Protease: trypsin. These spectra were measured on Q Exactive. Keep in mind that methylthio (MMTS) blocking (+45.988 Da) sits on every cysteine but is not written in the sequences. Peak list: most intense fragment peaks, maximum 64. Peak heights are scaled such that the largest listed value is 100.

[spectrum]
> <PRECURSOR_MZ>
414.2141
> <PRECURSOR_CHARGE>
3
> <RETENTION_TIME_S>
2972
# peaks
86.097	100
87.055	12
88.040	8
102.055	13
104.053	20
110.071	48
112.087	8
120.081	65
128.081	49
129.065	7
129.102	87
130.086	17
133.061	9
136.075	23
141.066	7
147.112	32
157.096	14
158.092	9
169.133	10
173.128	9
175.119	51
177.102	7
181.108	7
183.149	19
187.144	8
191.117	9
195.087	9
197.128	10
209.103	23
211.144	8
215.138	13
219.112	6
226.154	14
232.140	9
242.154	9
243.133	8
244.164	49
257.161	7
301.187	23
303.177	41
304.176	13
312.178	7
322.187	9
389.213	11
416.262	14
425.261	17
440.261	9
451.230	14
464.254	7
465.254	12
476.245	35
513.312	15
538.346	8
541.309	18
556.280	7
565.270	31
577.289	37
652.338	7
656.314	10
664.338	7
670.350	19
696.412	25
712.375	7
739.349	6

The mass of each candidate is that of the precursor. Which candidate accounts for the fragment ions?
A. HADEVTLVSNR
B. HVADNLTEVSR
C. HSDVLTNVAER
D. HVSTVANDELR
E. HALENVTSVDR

Option E.

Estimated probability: 99%
Annotation:
- 86.10: imm. L/I
- 87.06: imm. N
- 88.04: imm. D
- 102.06: imm. E
- 110.07: imm. H
- 112.09: imm. R-NH3
- 158.09: y1-NH3
- 175.12: y1
- 181.11: a2
- 209.10: b2
- 304.18: b3-H2O
- 322.19: b3
- 389.21: y3
- 451.23: b4
- 476.25: y4
- 565.27: b5
- 577.29: y5
- 664.34: b6